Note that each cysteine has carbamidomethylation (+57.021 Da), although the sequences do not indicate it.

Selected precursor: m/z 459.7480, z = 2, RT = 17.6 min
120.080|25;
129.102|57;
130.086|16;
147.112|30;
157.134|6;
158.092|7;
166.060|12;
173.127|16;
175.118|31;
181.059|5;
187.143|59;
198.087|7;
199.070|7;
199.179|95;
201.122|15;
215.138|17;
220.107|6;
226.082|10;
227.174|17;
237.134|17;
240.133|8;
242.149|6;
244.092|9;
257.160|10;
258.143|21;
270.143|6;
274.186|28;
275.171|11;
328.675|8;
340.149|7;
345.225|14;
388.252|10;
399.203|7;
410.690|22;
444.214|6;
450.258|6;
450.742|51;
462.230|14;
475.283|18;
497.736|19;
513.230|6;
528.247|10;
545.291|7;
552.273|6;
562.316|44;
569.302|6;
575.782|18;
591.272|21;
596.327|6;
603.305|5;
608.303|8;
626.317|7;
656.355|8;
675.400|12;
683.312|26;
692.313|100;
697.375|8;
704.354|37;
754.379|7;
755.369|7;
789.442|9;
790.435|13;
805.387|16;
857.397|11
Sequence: QDLSSLQK - confident, 99%
PTMs: none; Molecular formula: C38H67N11O15; Calculated mass: 917.4818 Da; Mass error: -0.4 ppm; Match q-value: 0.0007; Protein's organism: Caenorhabditis elegans; Measured neutral mass: 917.481 Da; Residues the ladder does not order: none
Peak assignments:
* 147.112 = y1
* 275.171 = y2
* 388.252 = y3
* 475.283 = y4
* 562.316 = y5
* 675.400 = y6
* 790.435 = y7
* 244.092 = b2
* 129.102 = y1-H2O
* 130.086 = y1-NH3
* 257.160 = y2-H2O
* 258.143 = y2-NH3
* 545.291 = y5-NH3
* 226.082 = b2-H2O
* 340.149 = b3-NH3
* 513.230 = b5-H2O
* 626.317 = b6-H2O
* 754.379 = b7-H2O
* 450.742 = precursor-H2O 2+

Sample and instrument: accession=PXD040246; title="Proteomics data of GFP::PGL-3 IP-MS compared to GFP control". Sample organism: Caenorhabditis elegans. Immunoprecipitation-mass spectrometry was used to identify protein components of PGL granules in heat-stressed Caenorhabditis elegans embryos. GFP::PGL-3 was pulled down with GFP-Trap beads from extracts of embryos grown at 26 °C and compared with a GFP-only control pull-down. Sample details: material: embryos; treatment: heat stress (26 °C); extract: GFP-Trap immunoprecipitation. Enzyme: trypsin. Fragmentation by HCD; spectra measured on Orbitrap Exploris 480.